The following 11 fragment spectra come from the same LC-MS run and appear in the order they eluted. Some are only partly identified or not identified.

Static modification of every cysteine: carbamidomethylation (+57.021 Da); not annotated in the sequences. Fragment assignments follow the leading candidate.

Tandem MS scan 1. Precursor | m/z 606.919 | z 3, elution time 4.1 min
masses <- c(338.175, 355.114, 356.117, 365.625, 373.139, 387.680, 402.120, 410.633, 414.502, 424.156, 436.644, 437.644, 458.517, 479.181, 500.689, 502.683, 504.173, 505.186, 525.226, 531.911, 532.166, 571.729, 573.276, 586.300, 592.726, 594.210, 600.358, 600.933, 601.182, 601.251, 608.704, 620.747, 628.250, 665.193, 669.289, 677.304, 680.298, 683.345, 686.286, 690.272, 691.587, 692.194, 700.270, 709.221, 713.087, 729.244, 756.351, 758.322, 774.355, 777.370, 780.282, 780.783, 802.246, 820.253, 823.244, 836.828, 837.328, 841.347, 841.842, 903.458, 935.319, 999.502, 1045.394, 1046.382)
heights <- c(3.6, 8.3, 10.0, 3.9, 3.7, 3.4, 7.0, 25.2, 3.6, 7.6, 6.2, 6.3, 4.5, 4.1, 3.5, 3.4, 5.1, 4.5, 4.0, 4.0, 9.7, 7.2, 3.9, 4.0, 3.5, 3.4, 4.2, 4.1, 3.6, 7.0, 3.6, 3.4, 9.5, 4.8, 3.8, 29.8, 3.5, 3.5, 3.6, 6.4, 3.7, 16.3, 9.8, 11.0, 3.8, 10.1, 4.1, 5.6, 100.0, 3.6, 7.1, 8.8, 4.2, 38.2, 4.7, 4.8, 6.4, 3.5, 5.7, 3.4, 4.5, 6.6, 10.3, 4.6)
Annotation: 677.304: y5 | 774.355: y6 +P | 387.680: y6++ | 999.502: y8 +PK | 841.347: y13++ | 532.166: b4 | 692.194: b5 +C | 820.253: b6 +Q | 410.633: b6++ | 1045.394: b8 +PK | 571.729: b9++ +P | 700.270: b11++ +PC | 780.282: b12++ +C | 836.828: b13++ +I | 355.114: b3-NH3 | 802.246: b6-H2O | 402.120: b6-NH3++ | 504.173: a4 | 601.251: precursor-NH3+++ | 628.250: int(PPCCI) | 780.783: b12++ 13C | 837.328: b13++ 13C | 841.842: y13++ 13C
Shortlist:
* HN[Ammonia-loss]HCCQPKPPCCIK (prob. 55%)
* HNHCCQ[Ammonia-loss]PKPPCCIK (prob. 20%)

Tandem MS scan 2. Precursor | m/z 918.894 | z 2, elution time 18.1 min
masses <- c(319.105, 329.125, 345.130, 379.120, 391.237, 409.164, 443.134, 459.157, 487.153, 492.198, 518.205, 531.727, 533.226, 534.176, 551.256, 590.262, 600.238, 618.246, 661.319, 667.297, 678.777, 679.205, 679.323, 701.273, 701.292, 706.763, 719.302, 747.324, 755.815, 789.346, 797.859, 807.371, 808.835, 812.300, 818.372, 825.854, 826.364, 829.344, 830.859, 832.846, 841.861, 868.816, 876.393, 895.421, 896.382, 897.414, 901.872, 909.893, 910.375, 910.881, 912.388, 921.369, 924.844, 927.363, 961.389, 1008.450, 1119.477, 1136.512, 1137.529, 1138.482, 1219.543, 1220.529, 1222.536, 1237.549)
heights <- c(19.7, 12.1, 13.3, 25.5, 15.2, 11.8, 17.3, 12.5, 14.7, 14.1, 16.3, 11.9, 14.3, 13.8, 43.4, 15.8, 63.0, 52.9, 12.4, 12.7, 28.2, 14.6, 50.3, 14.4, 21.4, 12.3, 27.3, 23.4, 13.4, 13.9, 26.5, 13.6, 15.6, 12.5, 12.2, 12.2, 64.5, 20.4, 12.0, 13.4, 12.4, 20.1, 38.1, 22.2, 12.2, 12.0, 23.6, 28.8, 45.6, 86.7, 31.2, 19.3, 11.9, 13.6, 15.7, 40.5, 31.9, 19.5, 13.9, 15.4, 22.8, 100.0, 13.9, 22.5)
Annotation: 391.237: y3 +MLK | 551.256: y4 +C | 679.323: y5 +Q | 807.371: y6 +Q | 1008.450: y8 +NS | 1136.512: y9 +Q | 1219.543: y10 +T[Dehydrated] | 825.854: y14++ | 618.246: b6 | 701.292: b7 +T[Dehydrated] | 829.344: b8 +Q | 876.393: y7-H2O | 1119.477: y9-NH3 | 487.153: b5-H2O | 600.238: b6-H2O | 909.893: precursor-H2O++ | 910.375: precursor-NH3++ | 319.105: int(GTC) | 910.881: precursor-NH3++ 13C
Shortlist:
* GEGTCIT[Dehydrated]QNSQQCMLK (prob. 20%)
* GEGT[Dehydrated]CITQNSQQCMLK (prob. 15%)
* GE[Dehydrated]GTCITQNSQQCMLK (prob. 5%)

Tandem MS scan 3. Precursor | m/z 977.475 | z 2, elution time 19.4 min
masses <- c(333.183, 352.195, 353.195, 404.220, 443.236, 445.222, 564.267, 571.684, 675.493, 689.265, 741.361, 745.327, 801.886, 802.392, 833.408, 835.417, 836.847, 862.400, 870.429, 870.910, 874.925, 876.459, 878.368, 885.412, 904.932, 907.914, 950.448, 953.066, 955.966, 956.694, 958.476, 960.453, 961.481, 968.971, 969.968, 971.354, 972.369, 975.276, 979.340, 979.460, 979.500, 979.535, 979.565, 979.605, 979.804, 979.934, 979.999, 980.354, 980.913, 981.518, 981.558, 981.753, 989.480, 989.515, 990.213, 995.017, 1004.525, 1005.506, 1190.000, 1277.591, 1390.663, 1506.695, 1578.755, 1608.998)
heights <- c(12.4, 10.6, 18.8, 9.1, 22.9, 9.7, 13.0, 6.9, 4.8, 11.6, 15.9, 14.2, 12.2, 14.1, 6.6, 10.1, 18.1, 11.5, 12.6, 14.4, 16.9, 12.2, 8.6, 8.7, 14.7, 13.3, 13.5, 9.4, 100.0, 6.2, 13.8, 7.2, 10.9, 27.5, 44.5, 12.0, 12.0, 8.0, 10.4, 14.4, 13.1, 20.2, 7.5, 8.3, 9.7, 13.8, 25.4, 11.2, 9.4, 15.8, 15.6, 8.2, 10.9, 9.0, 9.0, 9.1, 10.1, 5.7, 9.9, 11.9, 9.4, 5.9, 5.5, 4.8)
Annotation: 333.183: y2 +WK | 833.408: y6 | 1004.525: y7 +K[Carbamyl] | 1277.591: y10 +GTD | 1390.663: y11 +L | 801.886: y13++ +PD | 870.429: y14++ +H | 352.195: b3 +TLH | 564.267: b5 +PD | 835.417: b8 +LGT | 950.448: b9 +D | 443.236: y3-H2O | 802.392: b14-H2O++ | 968.971: precursor-NH3++
Shortlist:
* TLHPDLGTDK[Carbamyl]DKEQWK (prob. 30%)
* TLHPDLGTDKDK[Carbamyl]EQWK (prob. 5%)

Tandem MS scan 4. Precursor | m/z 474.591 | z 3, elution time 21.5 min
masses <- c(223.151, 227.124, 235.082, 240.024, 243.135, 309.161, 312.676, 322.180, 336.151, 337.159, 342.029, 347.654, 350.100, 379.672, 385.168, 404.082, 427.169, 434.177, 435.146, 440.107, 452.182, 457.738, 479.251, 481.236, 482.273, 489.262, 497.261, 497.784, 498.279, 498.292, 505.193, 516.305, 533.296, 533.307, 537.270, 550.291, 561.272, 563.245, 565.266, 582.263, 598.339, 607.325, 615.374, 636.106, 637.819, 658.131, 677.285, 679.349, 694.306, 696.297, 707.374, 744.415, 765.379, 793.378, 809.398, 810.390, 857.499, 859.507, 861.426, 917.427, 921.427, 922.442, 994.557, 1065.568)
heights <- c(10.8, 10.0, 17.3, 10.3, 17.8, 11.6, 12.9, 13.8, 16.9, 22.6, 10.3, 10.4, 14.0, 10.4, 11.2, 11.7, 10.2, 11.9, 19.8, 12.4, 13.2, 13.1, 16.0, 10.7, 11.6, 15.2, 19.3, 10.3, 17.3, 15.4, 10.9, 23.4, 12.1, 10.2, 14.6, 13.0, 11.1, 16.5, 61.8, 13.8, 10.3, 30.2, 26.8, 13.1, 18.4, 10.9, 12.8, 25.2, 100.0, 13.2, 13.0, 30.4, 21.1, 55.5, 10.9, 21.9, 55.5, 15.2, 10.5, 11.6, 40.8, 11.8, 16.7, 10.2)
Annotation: 516.305: y4 | 615.374: y5 +V | 744.415: y6 +E | 857.499: y7 +L | 994.557: y8 +H | 497.784: y8++ | 533.296: y9++ +A | 565.266: b5 | 537.270: a5
Shortlist:
* LN[Deamidated]QAHLEVQQLK (prob. 90%)
* LNQ[Deamidated]AHLEVQQLK (prob. 5%)
PTMs: deamidation on N2; Monoisotopic mass: 1420.7674 Da; Bonds covered: 6 of 11

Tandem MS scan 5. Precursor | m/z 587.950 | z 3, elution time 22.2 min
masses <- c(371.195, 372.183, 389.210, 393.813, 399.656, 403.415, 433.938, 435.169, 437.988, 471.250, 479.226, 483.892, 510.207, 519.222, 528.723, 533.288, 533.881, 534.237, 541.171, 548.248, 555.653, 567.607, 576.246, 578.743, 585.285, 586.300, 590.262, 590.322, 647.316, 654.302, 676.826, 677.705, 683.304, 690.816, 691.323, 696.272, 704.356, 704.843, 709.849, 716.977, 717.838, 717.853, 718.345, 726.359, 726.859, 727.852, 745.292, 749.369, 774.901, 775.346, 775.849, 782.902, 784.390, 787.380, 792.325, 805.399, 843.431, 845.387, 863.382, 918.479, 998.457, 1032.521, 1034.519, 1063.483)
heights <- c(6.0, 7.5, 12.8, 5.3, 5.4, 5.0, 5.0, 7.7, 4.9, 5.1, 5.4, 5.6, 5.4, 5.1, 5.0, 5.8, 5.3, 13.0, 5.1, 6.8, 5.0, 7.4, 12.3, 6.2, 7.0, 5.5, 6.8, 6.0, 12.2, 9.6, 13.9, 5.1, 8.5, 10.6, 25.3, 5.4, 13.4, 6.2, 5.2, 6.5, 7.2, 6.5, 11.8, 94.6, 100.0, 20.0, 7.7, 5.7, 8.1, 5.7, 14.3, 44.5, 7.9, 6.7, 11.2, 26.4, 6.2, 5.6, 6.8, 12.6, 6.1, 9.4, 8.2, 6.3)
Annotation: 389.210: y3 +QNK | 704.356: y6 +DTV | 805.399: y7 +T | 918.479: y8 +L | 1032.521: y9 +N | 775.346: y13++ | 479.226: b4 | 372.183: y3-NH3 | 471.250: y4-NH3 | 787.380: y7-H2O | 676.826: y12-H3PO4++ | 726.359: y13-H3PO4++ | 782.902: y14-H3PO4++ | 726.859: y13-H3PO4++ 13C
Shortlist:
* VIVS[Phospho]NHNLTDTVQNK (prob. 95%)
PTMs: phosphorylation on S4; Monoisotopic mass: 1760.8458 Da; Bonds covered: 7 of 14

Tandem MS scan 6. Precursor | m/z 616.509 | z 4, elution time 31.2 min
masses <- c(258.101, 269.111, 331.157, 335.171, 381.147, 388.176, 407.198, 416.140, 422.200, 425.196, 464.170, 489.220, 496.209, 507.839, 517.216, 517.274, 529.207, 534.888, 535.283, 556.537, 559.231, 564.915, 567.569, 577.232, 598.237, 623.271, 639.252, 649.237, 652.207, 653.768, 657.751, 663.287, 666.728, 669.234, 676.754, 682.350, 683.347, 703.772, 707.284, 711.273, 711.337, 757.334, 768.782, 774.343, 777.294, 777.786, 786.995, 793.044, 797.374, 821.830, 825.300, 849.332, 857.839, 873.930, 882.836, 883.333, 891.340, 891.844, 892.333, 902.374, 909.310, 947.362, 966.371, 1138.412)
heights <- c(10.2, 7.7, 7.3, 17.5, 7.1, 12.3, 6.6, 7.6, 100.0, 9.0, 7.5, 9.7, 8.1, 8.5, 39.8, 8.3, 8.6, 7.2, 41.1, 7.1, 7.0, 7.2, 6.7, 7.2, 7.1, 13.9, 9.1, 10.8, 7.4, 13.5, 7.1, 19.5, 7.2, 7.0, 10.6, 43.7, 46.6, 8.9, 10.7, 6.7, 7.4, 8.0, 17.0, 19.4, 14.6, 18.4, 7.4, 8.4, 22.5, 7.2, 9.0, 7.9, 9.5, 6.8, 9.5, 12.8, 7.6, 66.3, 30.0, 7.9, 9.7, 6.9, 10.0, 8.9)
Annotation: 335.171: y3 +GMK | 422.200: y4 +S | 535.283: y5 +I | 682.350: y6 +F | 797.374: y7 +D | 774.343: y13++ | 331.157: b3 +SDK | 388.176: b4 +G | 517.216: b5 +E | 777.294: b13++ | 891.340: b15++ +LD | 517.274: y5-H2O | 703.772: b12-H2O++ | 768.782: b13-NH3++ | 882.836: b15-NH3++ | 489.220: a5 | 381.147: int(QDH) | 883.333: b15-NH3++ 13C
Shortlist:
* SDKGEE[Dehydrated]QCQDHQELDFISGMK (prob. 45%)
* SDKGEEQCQDHQE[Dehydrated]LDFISGMK (prob. 25%)
* SDKGEEQCQD[Dehydrated]HQELDFISGMK (prob. 10%)

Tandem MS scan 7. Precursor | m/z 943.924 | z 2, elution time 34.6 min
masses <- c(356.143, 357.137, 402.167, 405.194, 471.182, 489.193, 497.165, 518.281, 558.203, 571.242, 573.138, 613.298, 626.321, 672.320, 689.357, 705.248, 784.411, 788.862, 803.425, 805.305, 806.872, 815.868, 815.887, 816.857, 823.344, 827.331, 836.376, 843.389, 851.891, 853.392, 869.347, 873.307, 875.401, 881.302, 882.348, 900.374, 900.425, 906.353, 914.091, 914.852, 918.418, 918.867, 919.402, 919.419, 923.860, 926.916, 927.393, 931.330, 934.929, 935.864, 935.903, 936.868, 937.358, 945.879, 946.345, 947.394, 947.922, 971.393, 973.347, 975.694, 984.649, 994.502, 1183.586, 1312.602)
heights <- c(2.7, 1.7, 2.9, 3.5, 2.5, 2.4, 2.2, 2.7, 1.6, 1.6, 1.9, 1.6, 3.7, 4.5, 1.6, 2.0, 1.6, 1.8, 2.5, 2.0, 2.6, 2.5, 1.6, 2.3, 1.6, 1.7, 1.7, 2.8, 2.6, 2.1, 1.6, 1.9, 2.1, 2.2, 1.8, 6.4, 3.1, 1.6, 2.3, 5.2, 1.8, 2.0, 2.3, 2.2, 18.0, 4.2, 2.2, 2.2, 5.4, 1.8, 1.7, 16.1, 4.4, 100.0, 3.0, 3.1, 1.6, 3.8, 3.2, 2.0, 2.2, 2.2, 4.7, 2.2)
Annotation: 405.194: y3 +EEK | 518.281: y4 +L | 689.357: y6 +GN | 402.167: b5 | 489.193: b6 +S | 971.393: b11 | 672.320: y6-NH3 | 784.411: y7-H2O | 1183.586: y11-NH3 | 806.872: y16-NH3++ | 471.182: b6-H2O | 934.929: precursor-H2O++
Shortlist:
* DAAGSSS[Dehydrated]EGNLNLGNLEEK (prob. 20%)
* DAAGSSSE[Dehydrated]GNLNLGNLEEK (prob. 15%)

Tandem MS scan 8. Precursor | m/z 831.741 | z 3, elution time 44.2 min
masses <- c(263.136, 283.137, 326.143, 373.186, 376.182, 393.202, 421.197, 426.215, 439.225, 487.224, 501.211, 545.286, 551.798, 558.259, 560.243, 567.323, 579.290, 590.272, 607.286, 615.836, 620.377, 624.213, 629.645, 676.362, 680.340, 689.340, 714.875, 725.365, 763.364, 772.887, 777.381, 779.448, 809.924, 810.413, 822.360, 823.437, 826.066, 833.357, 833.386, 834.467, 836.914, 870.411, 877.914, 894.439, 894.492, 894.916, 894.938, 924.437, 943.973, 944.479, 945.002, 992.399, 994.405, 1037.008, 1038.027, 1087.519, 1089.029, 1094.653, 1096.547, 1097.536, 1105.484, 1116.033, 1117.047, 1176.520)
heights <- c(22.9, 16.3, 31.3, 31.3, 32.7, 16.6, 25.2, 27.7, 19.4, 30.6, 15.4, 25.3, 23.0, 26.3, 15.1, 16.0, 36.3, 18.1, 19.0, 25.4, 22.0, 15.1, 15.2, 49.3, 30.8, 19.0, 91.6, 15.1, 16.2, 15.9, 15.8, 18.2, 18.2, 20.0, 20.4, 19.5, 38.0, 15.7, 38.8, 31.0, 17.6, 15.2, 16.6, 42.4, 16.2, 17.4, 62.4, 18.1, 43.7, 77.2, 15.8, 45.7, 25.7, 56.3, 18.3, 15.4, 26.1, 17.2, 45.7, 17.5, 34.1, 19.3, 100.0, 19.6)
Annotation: 426.215: y3 +NHR | 676.362: y5 +HL | 551.798: y9++ | 615.836: y11++ +GA | 836.914: y15++ | 894.439: y16++ +N[Deamidated] | 943.973: y17++ +V | 1037.008: y18++ +W | 1087.519: y19++ +T | 1116.033: y20++ +G | 263.136: b2 +YV | 421.197: b4 +GT | 607.286: b5 +W | 579.290: a5 | 826.066: precursor-NH3+++ | 894.938: y16++ 13C | 944.479: y17++ 13C
Shortlist:
* YVGTWVN[Deamidated]GQQEGAAELIHLNHR (prob. 85%)
PTMs: deamidation on N7; Monoisotopic mass: 2492.2197 Da; Bonds covered: 10 of 21

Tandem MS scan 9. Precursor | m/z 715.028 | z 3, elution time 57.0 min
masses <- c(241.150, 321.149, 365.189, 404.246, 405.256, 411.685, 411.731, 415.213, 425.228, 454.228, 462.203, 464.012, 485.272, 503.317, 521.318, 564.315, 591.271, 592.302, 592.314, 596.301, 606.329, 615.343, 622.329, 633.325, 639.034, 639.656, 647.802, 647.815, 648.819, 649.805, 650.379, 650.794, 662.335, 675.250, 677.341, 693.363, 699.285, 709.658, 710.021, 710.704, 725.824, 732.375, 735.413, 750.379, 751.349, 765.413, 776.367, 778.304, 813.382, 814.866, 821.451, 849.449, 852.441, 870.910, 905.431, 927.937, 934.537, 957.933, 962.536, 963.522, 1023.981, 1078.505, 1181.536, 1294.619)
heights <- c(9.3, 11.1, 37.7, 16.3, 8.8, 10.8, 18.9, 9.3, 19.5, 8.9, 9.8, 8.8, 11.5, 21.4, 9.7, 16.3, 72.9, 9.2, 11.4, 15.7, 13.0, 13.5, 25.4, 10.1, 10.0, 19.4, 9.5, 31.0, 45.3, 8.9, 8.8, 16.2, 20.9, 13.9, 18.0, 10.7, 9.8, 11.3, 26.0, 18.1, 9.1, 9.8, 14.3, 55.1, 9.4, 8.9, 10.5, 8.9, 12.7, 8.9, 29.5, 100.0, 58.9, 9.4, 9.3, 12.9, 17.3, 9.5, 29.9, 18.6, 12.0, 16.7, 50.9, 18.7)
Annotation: 404.246: y4 | 503.317: y5 +V | 650.379: y6 +F | 765.413: y7 +D | 852.441: y8 +S | 1181.536: y11 +MT[Dehydrated]D | 591.271: y11++ | 1294.619: y12 +L | 647.815: y12++ | 365.189: b3 +NLH | 592.314: b5 +NI | 693.363: b6 +T | 750.379: b7 +G | 849.449: b8 +V | 425.228: b8++ | 962.536: b9 +L | 462.203: b4-NH3 | 732.375: b7-H2O | 821.451: a8 | 934.537: a9
Shortlist:
* NLHNITGVLMT[Dehydrated]DSDFVSAVK (prob. 55%)
* NLHNITGVLMTD[Dehydrated]SDFVSAVK (prob. 35%)

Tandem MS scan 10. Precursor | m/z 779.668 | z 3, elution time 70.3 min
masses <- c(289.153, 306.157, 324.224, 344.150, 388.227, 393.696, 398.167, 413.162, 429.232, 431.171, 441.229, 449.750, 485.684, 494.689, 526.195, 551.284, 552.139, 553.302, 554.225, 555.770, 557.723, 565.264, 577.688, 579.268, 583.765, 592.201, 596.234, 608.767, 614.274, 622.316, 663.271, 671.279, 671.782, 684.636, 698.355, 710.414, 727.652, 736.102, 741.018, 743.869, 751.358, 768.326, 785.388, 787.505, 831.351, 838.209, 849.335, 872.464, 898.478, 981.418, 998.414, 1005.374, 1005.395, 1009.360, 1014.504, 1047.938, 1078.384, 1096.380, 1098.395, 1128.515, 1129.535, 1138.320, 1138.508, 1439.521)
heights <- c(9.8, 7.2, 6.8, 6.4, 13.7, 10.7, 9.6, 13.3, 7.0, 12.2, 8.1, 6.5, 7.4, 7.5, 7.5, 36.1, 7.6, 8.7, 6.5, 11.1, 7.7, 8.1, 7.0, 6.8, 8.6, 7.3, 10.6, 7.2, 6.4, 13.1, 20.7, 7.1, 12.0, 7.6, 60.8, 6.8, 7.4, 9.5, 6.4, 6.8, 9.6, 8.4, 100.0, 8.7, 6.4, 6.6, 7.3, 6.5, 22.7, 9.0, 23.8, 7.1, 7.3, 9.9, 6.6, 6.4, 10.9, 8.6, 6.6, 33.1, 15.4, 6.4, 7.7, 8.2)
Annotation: 388.227: y3 +VNR | 551.284: y4 +Y | 698.355: y5 +F | 785.388: y6 +S | 898.478: y7 +L | 449.750: y7++ | 1128.515: y9 +DD | 663.271: b6 | 849.335: b8 +GE | 1009.360: b9 +C | 1096.380: b10 +S | 1439.521: b13 +IDD | 441.229: y7-NH3++ | 555.770: y9-H2O++ | 622.316: b7-H3PO4 | 751.358: b8-H3PO4 | 998.414: b10-H3PO4 | 1078.384: b10-H2O | 398.167: int(SFY) | 431.171: int(SIDD)
Shortlist:
* AVIS[Phospho]PDGECSIDDLSFYVNR (prob. 90%)
PTMs: phosphorylation on S4; Monoisotopic mass: 2336.0032 Da; Bonds covered: 10 of 19

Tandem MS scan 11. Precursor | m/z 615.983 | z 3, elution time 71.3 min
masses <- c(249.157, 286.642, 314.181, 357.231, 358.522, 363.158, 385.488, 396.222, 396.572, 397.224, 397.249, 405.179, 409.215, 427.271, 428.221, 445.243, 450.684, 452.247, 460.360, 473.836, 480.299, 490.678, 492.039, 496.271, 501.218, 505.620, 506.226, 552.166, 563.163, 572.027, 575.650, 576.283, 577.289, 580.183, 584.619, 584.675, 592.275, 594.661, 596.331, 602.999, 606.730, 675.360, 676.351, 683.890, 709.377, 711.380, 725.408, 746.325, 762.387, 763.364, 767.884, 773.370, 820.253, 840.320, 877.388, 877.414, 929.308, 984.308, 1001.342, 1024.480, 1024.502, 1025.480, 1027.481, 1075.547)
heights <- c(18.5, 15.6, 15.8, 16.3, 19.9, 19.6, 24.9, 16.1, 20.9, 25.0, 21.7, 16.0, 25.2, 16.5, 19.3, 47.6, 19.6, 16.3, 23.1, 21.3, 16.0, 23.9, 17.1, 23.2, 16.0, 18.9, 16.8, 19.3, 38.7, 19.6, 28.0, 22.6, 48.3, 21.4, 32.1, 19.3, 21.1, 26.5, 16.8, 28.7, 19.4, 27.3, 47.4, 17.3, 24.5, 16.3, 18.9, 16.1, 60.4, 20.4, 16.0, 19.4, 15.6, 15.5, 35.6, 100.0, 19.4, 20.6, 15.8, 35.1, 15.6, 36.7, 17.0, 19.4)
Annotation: 445.243: y4 | 576.283: y5 +M | 675.360: y6 +V | 762.387: y7 +S | 877.414: y8 +N[Deamidated] | 1024.480: y9 +F | 709.377: b7 | 314.181: y3-NH3 | 428.221: y4-NH3 | 396.222: int(NLPA) | 1025.480: y9 13C
Shortlist:
* VVNLPADLFN[Deamidated]SVMNVGR (prob. 90%)
PTMs: deamidation on N10; Monoisotopic mass: 1844.9455 Da; Bonds covered: 7 of 16

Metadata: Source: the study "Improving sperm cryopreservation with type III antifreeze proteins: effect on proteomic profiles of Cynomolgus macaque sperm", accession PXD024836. Conditions of this sample: organism: Macaca fascicularis; material: sperm. The enzyme used for digestion was trypsin. The peptides were measured on timsTOF Pro.